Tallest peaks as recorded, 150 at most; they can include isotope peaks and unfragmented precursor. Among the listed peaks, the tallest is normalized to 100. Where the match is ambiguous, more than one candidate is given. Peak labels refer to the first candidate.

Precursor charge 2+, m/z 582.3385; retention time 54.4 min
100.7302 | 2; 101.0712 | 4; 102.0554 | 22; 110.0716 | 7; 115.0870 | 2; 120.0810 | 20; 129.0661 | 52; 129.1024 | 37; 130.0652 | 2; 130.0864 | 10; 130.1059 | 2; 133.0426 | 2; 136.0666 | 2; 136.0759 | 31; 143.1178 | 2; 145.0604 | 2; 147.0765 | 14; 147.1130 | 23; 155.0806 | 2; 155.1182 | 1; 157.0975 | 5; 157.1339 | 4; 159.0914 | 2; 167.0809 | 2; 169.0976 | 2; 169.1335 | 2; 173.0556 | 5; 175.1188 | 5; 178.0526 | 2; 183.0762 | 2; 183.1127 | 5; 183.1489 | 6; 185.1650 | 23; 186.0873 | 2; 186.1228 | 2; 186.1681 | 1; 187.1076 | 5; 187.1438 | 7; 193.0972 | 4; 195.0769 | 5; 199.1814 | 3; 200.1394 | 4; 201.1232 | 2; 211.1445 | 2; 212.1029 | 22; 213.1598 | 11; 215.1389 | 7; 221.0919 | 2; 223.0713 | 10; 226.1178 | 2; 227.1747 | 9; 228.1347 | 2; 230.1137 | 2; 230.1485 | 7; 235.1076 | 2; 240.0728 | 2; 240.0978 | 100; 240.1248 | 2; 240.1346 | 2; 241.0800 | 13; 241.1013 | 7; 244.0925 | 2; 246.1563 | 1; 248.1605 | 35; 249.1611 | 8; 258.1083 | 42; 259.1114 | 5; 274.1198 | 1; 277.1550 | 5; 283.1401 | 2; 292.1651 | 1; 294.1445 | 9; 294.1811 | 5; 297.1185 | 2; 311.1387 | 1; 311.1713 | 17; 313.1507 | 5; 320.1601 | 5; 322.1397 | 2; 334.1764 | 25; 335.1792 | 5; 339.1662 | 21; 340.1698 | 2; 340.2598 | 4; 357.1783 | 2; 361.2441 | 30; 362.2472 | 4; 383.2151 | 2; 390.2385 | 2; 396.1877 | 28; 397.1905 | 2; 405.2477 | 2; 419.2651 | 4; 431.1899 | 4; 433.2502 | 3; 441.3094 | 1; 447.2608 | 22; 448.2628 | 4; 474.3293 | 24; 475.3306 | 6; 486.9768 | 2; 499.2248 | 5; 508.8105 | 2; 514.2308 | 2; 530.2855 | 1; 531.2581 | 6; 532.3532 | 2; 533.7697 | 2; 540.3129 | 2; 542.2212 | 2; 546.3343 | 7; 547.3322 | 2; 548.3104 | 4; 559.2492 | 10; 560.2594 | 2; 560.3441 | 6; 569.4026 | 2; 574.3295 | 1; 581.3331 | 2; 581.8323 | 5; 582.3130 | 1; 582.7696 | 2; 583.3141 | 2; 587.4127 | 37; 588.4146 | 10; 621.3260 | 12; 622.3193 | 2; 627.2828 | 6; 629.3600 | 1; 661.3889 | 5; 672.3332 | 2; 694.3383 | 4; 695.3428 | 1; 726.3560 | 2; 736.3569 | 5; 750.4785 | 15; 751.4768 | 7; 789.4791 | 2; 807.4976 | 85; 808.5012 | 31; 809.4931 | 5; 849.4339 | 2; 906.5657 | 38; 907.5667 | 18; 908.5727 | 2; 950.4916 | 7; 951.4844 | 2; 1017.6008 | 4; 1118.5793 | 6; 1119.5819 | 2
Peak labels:
m/z 101.0712: immonium Q
m/z 102.0554: a1
m/z 129.1024: y1-H2O
m/z 130.0864: y1-NH3
m/z 130.1059: y1-H2O M+1
m/z 136.0759: immonium Y
m/z 147.1130: y1
m/z 157.0975: int. VG
m/z 187.1438: int. LT-CO
m/z 193.0972: int. GY-CO
m/z 199.1814: int. LL-CO
m/z 200.1394: int. QV-CO
m/z 215.1389: int. LT
m/z 221.0919: int. GY
m/z 227.1747: int. LL
m/z 228.1347: int. QV
m/z 230.1137: a2
m/z 230.1485: y2-H2O
m/z 240.0978: b2-H2O
m/z 241.0800: b2-NH3
m/z 248.1605: y2
m/z 249.1611: int. YL-CO
m/z 258.1083: b2
m/z 259.1114: b2 M+1
m/z 277.1550: int. YL
m/z 320.1601: int. VGY
m/z 334.1764: int. GYL
m/z 335.1792: int. GYL M+1
m/z 339.1662: b3-H2O
m/z 340.1698: b3-H2O M+1
m/z 340.2598: int. LLL
m/z 357.1783: b3
m/z 361.2441: y3
m/z 362.2472: y3 M+1
m/z 390.2385: int. YLL
m/z 396.1877: b4-H2O
m/z 397.1905: b4-H2O M+1
m/z 441.3094: int. LLLT
m/z 447.2608: int. GYLL
m/z 448.2628: int. GYLL M+1
m/z 474.3293: y4
m/z 475.3306: y4 M+1
m/z 508.8105: y9-H2O++
m/z 559.2492: b5-H2O
m/z 569.4026: y5-H2O
m/z 587.4127: y5
m/z 588.4146: y5 M+1
m/z 672.3332: b6-H2O
m/z 750.4785: y6
m/z 751.4768: y6 M+1
m/z 807.4976: y7
m/z 808.5012: y7 M+1
m/z 906.5657: y8
m/z 907.5667: y8 M+1
m/z 908.5727: y8 M+2
m/z 1017.6008: y9-NH3
Candidates: {"EQVGYLLLTK": "secure"}
Formula: C54H90N12O16
Calculated mass: 1162.6598 Da
Error: +2.3 ppm
Matched intensity: 66%
Bonds covered: 8 of 9
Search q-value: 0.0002
Neutral mass: 1162.662 Da
Order not fixed by the main ion series: E1-Q2

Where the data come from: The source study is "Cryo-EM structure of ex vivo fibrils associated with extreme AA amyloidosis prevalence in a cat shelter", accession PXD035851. Sample: Felis catus. Conditions of this sample: strain: domestic short hair; material: kidney; health: AA amyloidosis with renal failure; setting: animal shelter. The peptides come from proteins digested with trypsin. Fragmentation by HCD; spectra measured on Q Exactive.